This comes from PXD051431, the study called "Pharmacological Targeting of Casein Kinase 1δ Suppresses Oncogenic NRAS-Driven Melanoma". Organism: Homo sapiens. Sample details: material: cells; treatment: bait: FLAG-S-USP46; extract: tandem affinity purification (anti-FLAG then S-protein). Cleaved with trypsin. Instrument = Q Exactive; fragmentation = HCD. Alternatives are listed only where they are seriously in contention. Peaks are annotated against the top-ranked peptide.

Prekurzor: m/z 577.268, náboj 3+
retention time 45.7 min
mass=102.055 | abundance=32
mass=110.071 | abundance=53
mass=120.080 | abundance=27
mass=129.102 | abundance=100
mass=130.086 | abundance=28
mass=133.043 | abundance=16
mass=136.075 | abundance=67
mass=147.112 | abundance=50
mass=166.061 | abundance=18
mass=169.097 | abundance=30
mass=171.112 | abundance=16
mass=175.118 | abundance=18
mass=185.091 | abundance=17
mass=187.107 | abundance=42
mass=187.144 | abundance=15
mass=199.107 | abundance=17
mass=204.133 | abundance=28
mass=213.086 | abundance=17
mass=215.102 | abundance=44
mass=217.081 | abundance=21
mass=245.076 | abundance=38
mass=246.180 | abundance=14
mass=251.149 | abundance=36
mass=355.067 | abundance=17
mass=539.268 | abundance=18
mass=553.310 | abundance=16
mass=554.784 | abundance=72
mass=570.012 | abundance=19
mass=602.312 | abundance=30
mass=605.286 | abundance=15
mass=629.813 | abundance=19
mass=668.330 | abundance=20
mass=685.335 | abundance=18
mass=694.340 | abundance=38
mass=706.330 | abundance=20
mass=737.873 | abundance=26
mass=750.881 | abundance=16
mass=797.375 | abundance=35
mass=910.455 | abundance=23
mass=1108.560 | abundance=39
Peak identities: 102.06 -> immonium E | 129.10 -> y1-H2O | 130.09 -> y1-NH3 | 136.08 -> immonium Y | 147.11 -> y1 | 187.11 -> a2 | 215.10 -> b2 | 553.31 -> y4 | 554.78 -> y9^2+ | 668.33 -> y5 | 797.38 -> y6 | 910.46 -> y7 | 1108.56 -> y9
Assignment: VDEYDPTIEDSYRK
Chance of being right: 99%
Not ruled out: none found
Modifications: none
Monoisotopic mass: 1728.7843 Da
Matched intensity: 48%
Backbone bonds with an ion: 7 of 13
Termini: one end was not made by the enzyme
Order not fixed by the main ion series: V1-D2, E3-D5, P6-T7, S11-R13